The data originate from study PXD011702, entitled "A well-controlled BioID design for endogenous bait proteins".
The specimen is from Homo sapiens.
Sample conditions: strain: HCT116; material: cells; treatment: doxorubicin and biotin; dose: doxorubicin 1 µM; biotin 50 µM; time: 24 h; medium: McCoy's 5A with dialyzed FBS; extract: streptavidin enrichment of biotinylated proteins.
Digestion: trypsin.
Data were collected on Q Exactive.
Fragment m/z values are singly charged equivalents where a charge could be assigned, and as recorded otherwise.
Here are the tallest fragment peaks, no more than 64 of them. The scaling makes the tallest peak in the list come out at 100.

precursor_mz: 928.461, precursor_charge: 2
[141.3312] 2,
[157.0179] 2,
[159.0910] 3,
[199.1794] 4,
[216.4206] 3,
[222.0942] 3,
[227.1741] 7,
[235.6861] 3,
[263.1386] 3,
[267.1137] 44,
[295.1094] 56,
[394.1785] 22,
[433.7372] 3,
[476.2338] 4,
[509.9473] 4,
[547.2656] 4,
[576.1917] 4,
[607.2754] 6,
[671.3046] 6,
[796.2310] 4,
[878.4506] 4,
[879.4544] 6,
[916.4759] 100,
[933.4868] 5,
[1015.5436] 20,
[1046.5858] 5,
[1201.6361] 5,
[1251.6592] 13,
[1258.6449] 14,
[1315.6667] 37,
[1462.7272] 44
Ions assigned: 476.2338 [y4], 607.2754 [y5], 916.4759 [y8], 1015.5436 [y9], 1201.6361 [y10], 1258.6449 [y11], 1315.6667 [y12], 1462.7272 [y13], 295.1094 [b2], 394.1785 [b3], 267.1137 [a2], 263.1386 [internal YV], 671.3046 [internal PLVMDD], 159.0910 [Imm-W]
Potential peptides:
* MYVFGGWVPLVMDDVK (0.99)
Formula: C88H130N18O22S2
Explained intensity: 83%
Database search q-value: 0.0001
Protein match: Host cell factor 1 (HCFC1, P51610)
Protein's organism: Homo sapiens
Order not shown by the fragments: M1-Y2, P9-V11, D13-K16